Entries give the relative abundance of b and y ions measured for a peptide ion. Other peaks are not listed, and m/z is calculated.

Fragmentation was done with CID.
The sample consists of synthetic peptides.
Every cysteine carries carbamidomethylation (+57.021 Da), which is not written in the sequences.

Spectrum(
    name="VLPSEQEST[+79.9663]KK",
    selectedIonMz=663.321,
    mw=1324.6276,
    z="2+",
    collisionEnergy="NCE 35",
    peak_list={213.160: (2, "b2"), 275.208: (1, "y2"), 508.718: (31, "y8++"), 557.245: (100, "y9++"), 613.787: (32, "y10++"), 654.346: (10, "b6"), 783.388: (2, "b7"), 1016.430: (3, "y8"), 1113.482: (11, "y9")}
)

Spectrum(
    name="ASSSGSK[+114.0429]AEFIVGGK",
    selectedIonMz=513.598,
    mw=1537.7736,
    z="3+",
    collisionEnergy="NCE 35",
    peak_list={159.076: (5, "b2"), 204.134: (1, "y2"), 237.158: (1, "y5++"), 261.156: (15, "y3"), 310.692: (5, "y6++"), 333.140: (2, "b4"), 360.224: (28, "y4"), 375.213: (2, "y7++"), 390.162: (1, "b5"), 395.688: (5, "b8++"), 410.732: (5, "y8++"), 460.209: (13, "b9++"), 473.308: (20, "y5"), 477.194: (4, "b6"), 531.801: (3, "y9++"), 533.744: (10, "b10++"), 575.317: (5, "y10++"), 590.286: (14, "b11++"), 603.828: (25, "y11++"), 620.377: (34, "y6"), 639.820: (7, "b12++"), 647.344: (24, "y12++"), 668.331: (6, "b13++"), 690.859: (100, "y13++"), 696.841: (1, "b14++"), 719.332: (3, "b7"), 734.376: (18, "y14++"), 749.419: (12, "y7"), 790.369: (4, "b8"), 820.456: (5, "y8"), 919.412: (3, "b9"), 1066.480: (1, "b10")}
)

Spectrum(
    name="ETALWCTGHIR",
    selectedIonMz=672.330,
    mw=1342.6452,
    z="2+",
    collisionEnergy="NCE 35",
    peak_list={288.203: (8, "y2"), 302.135: (10, "b3"), 415.219: (8, "b4"), 425.262: (8, "y3"), 465.224: (12, "y7++"), 482.283: (23, "y4"), 521.766: (19, "y8++"), 557.285: (31, "y9++"), 583.331: (46, "y5"), 601.298: (10, "b5"), 607.809: (10, "y10++"), 743.362: (96, "y6"), 761.329: (4, "b6"), 862.376: (2, "b7"), 929.441: (100, "y7"), 1042.525: (15, "y8"), 1056.457: (8, "b9"), 1113.562: (8, "y9"), 1169.541: (10, "b10")}
)

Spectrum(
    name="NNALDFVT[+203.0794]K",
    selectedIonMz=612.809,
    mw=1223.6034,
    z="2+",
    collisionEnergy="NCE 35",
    peak_list={229.093: (59, "b2"), 300.130: (83, "b3"), 413.214: (45, "b4"), 451.240: (20, "y2"), 463.247: (2, "y6++"), 528.241: (32, "b5"), 550.308: (15, "y3"), 555.787: (9, "y8++"), 675.310: (8, "b6"), 697.377: (30, "y4"), 774.378: (20, "b7"), 812.404: (90, "y5"), 925.488: (100, "y6"), 996.525: (79, "y7"), 1078.505: (15, "b8")}
)

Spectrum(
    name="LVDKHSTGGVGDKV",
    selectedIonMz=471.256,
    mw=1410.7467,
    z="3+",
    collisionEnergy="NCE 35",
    peak_list={213.160: (12, "b2"), 246.181: (5, "y2"), 259.153: (1, "y5++"), 297.174: (2, "b5++"), 328.187: (3, "b3"), 340.690: (4, "b6++"), 366.698: (1, "y8++"), 391.214: (8, "b7++"), 410.214: (2, "y9++"), 418.230: (13, "y4"), 419.725: (4, "b8++"), 448.235: (4, "b9++"), 456.282: (4, "b4"), 478.743: (4, "y10++"), 497.769: (14, "b10++"), 517.298: (3, "y5"), 526.280: (3, "b11++"), 542.791: (13, "y11++"), 574.320: (9, "y6"), 583.794: (26, "b12++"), 593.341: (4, "b5"), 600.304: (100, "y12++"), 631.341: (18, "y7"), 647.841: (27, "b13++"), 649.839: (20, "y13++"), 680.373: (2, "b6"), 732.389: (4, "y8"), 819.421: (2, "y9"), 956.480: (3, "y10")}
)

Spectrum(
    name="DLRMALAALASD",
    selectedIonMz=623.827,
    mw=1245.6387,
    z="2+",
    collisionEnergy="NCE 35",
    peak_list={221.077: (13, "y2"), 292.114: (16, "y3"), 385.219: (2, "b3"), 405.198: (20, "y4"), 421.731: (9, "b8++"), 476.235: (16, "y5"), 478.273: (48, "b9++"), 509.771: (1, "y10++"), 513.792: (100, "b10++"), 516.260: (2, "b4"), 547.272: (10, "y6"), 557.308: (57, "b11++"), 566.313: (3, "y11++"), 587.297: (7, "b5"), 660.356: (6, "y7"), 700.381: (16, "b6"), 771.418: (25, "b7"), 842.455: (57, "b8"), 862.434: (2, "y9"), 955.539: (59, "b9"), 1026.576: (38, "b10")}
)

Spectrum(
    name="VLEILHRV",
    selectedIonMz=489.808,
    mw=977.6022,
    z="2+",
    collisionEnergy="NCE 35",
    peak_list={213.160: (33, "b2"), 262.669: (3, "y4++"), 274.187: (19, "y2"), 319.211: (4, "y5++"), 342.202: (34, "b3"), 353.218: (1, "b6++"), 383.732: (50, "y6++"), 411.246: (63, "y3"), 431.269: (66, "b7++"), 440.274: (100, "y7++"), 455.286: (27, "b4"), 524.330: (66, "y4"), 568.370: (8, "b5"), 637.414: (45, "y5"), 705.429: (13, "b6"), 766.457: (66, "y6"), 861.531: (2, "b7"), 879.541: (4, "y7")}
)